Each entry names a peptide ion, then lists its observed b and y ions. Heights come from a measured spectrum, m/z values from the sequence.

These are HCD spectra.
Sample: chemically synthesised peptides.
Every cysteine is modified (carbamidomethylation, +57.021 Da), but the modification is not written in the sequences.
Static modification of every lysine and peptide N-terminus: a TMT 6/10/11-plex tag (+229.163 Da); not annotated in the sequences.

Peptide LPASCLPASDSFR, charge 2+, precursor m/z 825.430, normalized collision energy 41
175.119	59	y1
322.187	11	y2
343.254	75	b1
409.219	100	y3
440.307	6	b2
511.344	10	b3
524.246	5	y4
598.376	10	b4
611.278	7	y5
682.315	4	y6
758.407	22	b5
779.368	34	y7
871.491	10	b6
892.452	7	y8
968.544	1	b7
1052.483	4	y9
1139.515	8	y10
1210.552	7	y11
1307.605	35	y12
1475.740	2	b12

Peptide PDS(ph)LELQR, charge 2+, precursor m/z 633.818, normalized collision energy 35
175.119	100	y1
303.178	21	y2
416.262	72	y3
442.250	97	b2
545.304	14	y4
658.388	37	y5
851.375	18	b5
964.459	5	b6
1092.518	7	b7

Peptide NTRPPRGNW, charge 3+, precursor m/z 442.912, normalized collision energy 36
205.097	9	y1
301.185	62	b3^2
344.213	42	b1
349.711	13	b4^2
363.688	8	y6^2
398.237	6	b5^2
445.261	40	b2
492.262	31	y8^2
504.799	19	b7^2
532.263	8	y4
561.820	6	b8^2
601.362	5	b3
629.315	37	y5
726.368	100	y6